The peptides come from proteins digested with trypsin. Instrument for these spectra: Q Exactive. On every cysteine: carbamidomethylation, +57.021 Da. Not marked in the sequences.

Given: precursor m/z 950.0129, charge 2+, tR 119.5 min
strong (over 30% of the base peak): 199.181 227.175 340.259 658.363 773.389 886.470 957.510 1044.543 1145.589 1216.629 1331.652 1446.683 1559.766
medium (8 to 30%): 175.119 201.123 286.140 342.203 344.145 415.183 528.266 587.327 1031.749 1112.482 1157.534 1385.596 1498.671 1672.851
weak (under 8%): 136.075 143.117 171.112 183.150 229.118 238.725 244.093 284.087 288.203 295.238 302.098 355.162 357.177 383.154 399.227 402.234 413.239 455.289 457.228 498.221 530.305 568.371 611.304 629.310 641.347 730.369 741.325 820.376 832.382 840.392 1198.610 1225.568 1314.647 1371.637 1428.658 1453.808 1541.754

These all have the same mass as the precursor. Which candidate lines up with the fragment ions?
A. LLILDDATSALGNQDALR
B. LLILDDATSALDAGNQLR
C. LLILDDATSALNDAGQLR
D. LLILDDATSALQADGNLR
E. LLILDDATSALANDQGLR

Selected: B, LLILDDATSALDAGNQLR. b and y ions matched in the spectrum: 15 for A, 18 for B, 15 for C, 15 for D and 15 for E.

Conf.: 99%
Ions assigned:
- 175.12: y1
- 199.18: a2
- 201.12: internal LD-CO
- 227.18: b2
- 229.12: internal LD
- 244.09: internal DAG
- 288.20: y2
- 302.10: internal DDA
- 340.26: b3
- 342.20: internal ILD
- 344.15: internal LDD
- 357.18: internal LDAG
- 415.18: internal LDDA
- 455.29: internal LILD
- 457.23: internal ILDD
- 530.31: y4
- 568.37: b5
- 587.33: y5
- 658.36: y6
- 773.39: y7
- 886.47: y8
- 957.51: y9
- 1044.54: y10
- 1145.59: y11
- 1198.61: y12-H2O
- 1216.63: y12
- 1331.65: y13
- 1446.68: y14
- 1541.75: y15-H2O
- 1559.77: y15
- 1672.85: y16
Probable second peptide in the scan: GIDIQDVSMVVNYDMAK (2+, m/z 949.45): b2 171.11, b3 286.14, b4 399.23, y6 741.33, y7 840.39, y10 1157.53, y12 1371.64